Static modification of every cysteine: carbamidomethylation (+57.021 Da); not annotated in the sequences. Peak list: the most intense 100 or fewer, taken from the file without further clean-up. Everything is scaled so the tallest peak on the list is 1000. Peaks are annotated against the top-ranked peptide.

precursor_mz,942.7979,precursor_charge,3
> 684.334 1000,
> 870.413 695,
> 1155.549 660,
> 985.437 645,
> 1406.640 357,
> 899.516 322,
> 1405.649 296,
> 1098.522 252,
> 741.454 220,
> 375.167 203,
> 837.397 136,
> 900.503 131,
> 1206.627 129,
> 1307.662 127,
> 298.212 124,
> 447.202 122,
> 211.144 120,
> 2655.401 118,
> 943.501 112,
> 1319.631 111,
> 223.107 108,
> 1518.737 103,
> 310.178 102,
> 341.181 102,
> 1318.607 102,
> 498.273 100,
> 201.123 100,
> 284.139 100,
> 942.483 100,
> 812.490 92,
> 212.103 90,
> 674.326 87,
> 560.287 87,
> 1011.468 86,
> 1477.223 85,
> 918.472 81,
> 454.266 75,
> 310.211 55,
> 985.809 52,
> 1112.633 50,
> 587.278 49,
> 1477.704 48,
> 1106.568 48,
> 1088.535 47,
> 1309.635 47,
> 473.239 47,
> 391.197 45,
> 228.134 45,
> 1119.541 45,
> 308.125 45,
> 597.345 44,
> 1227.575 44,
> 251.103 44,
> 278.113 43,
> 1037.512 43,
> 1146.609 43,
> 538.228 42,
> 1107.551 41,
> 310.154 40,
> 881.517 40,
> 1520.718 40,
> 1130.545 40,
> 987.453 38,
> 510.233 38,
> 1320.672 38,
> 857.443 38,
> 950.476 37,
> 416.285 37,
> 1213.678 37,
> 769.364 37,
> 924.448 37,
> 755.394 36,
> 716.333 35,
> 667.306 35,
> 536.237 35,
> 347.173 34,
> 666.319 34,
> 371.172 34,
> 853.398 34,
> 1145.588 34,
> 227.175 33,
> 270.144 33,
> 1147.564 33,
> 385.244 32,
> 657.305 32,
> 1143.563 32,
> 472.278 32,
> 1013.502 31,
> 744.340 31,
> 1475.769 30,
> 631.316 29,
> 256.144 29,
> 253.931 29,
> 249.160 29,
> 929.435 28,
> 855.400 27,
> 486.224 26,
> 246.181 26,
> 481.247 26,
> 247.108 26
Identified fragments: 310.178 y2 +YK, 473.239 y3 +Y, 587.278 y4 +N, 684.334 y5 +P, 870.413 y6 +W, 985.437 y7 +D, 1098.522 y8 +I, 1155.549 y9 +G, 1318.607 y10 +Y, 1405.649 y11 +S, 1518.737 y12 +I, 298.212 b3 +AIL, 385.244 b4 +S, 472.278 b5 +S, 918.472 b8 +PWY, 1145.588 b10 +LN, 667.306 y5-NH3, 853.398 y6-NH3, 454.266 b5-H2O, 201.123 int. LS, 212.103 int. PN, 223.107 int. SY-CO, 227.175 int. IL, 228.134 int. LN, 251.103 int. SY, 256.144 int. PW-CO, 278.113 int. NY, 284.139 int. PW, 308.125 int. SYG, 371.172 int. SPW, 375.167 int. PNY, 391.197 int. YLN, 447.202 int. PWY, 538.228 int. PNYY, 560.287 int. PWYL, 674.326 int. PWYLN, 837.397 int. PWYLNY
Peptide: AILSSPWYLNYISYGIDWPNYYK - 0.99
Elemental formula: C139H188N28O36
Calculated mass: 2825.3741 Da
Precursor mass error: -0.8 ppm
Explained intensity: 59%
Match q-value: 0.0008
Organism: Nematostella vectensis

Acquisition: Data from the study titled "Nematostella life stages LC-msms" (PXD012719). Origin (species): Nematostella vectensis. The peptides result from digestion with trypsin. Acquisition was done on Q Exactive. Multiply charged fragments may be listed at their singly charged m/z, since the data were charge-deconvoluted.